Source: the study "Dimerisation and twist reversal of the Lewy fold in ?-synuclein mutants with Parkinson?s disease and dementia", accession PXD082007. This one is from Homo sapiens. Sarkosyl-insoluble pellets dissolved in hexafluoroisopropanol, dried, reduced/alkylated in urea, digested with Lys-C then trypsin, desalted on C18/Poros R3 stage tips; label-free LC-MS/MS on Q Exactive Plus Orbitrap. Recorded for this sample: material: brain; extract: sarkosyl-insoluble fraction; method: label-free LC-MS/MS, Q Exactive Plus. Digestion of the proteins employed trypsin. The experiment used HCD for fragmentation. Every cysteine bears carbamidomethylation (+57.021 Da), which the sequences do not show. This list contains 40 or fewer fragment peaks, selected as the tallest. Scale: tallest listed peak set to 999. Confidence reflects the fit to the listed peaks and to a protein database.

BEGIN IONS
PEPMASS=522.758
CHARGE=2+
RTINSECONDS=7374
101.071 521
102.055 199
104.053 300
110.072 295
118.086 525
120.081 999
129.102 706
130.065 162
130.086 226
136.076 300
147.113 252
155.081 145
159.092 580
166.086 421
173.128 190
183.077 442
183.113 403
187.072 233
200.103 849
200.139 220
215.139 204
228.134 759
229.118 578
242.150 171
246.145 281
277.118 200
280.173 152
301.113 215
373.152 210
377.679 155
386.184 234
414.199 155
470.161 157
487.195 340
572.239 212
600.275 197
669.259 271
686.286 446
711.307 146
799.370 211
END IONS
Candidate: AQWGENLQV
Conf.: very high, 99%
Modifications: none
Intensity explained: 53%
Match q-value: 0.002
From protein: Microtubule-associated protein 1A (MAP1A, P78559)
Neutral mass: 1043.501 Da
Stretches of unproven order: A1-Q2, G4-E5
Fragment matches: immonium Q = 101.07; immonium E = 102.06; y1 = 118.09; immonium W = 159.09; b2-NH3 = 183.08; b2 = 200.10; y2-H2O = 228.13; y2-NH3 = 229.12; y2 = 246.15; int. GEN = 301.11; int. WGE = 373.15; b3 = 386.18; int. GENL = 414.20; int. WGEN = 487.20; b5 = 572.24; b6-NH3 = 669.26; b6 = 686.29; b7 = 799.37